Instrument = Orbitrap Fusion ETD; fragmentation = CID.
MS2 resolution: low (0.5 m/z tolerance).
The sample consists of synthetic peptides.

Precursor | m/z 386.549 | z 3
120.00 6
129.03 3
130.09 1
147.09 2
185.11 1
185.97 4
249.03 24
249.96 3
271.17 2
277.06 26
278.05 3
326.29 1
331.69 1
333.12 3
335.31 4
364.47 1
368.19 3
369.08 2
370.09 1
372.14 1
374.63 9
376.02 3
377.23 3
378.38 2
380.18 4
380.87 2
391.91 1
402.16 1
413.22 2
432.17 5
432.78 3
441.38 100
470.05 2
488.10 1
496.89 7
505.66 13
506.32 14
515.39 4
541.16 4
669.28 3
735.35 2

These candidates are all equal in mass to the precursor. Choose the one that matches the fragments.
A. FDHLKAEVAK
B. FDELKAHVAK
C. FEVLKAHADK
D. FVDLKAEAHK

The peptide is FEVLKAHADK (C). Count the b and y ions that match: 4 for A, 4 for B, 14 for C and 5 for D.

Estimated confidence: confident, 99%
Matched peaks:
y8²⁺: 441.38
b2: 277.06
a2: 249.03
b9²⁺: 506.32
y9²⁺: 505.66
y8-H2O²⁺: 432.17
y6²⁺: 335.31
y5: 541.16
y3: 333.12
b3: 376.02
y6: 669.28
y1-H2O: 129.03
b7²⁺: 413.22